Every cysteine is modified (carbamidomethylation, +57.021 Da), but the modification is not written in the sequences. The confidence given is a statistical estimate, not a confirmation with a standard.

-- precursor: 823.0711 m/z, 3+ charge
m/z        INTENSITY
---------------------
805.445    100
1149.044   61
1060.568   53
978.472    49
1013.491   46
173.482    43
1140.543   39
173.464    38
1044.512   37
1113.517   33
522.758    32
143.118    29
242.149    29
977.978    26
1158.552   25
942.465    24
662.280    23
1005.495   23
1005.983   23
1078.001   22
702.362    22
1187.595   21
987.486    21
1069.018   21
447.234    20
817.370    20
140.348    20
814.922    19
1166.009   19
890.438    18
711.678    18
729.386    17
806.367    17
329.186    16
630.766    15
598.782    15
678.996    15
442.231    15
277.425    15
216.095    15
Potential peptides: {"AVAAEAAFDHNVLNGPGSDAIYHK": 0.99}
Modified residues: none
Chemical formula: C109H163N31O35
Error: -0.5 ppm
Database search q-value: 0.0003
Source protein: Fatty acid synthase subunit alpha (fas2, B6K892)
Taxon: Schizosaccharomyces japonicus
Neutral mass: 2466.191 Da
Order not shown by the fragments: A1-V2, F8-V12, G17-I21, Y22-K24
Fragment ions:
- a2, 143.118
- b3, 242.149
- b5, 442.231
- y3, 447.234
- y10^2, 522.758
- b12^2, 598.782
- y8, 890.438
- y17^2, 942.465
- y18^2, 977.978
- y18^2+i, 978.472
- y9, 987.486
- y19^2, 1013.491
- y10, 1044.512
- y20-H2O^2, 1069.018
- y20^2, 1078.001
- y21^2, 1113.517
- y11-H2O, 1140.543
- y22^2, 1149.044
- y11, 1158.552

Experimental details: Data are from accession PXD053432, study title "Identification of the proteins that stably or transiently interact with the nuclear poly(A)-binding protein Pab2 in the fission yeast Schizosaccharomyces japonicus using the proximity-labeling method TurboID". Source organism: Schizosaccharomyces japonicus. Sample details: material: vegetative cells; genotype: Pab2-TurboID fusion; treatment: bait: Pab2-TurboID proximity labeling; extract: streptavidin enrichment of biotinylated proteins. Enzymatic digestion was performed using trypsin. Instrument: Orbitrap Fusion, HCD.